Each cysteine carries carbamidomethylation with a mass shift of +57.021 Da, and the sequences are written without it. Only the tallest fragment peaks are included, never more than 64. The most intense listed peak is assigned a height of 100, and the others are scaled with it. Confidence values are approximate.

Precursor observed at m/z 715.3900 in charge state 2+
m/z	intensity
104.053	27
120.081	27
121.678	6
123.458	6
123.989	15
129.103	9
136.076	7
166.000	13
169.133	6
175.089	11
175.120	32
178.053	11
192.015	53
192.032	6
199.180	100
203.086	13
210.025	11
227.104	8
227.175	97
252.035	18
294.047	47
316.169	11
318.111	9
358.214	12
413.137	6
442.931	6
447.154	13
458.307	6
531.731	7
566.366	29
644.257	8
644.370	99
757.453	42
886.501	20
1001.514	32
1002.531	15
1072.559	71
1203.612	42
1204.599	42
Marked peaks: immonium M (104.05), internal-MA-CO (175.09), y1 (175.12), a2 (199.18), internal-MA (203.09), b2 (227.18), internal-LMA (316.17), internal-MAD (318.11), b3 (358.21), internal-MADE (447.15), y4 (458.31), y6 (644.37), y7 (757.45), y8 (886.50), y9 (1001.51), y10 (1072.56), y11 (1203.61)
Peptide: LLMADEIGEAVLR
Confidence: 0.99
Could also be: none
Molecular formula: C62H108N16O20S; Precursor error: +0.6 ppm; Explained intensity: 64%; Bonds covered: 8 of 12; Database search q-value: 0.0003; Stretches of unproven order: G8-E9, A10-L12

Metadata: Peptides were generated by digestion with trypsin. The instrument was Orbitrap Fusion. Fragments with a clear isotope pattern were recalculated as singly charged ions.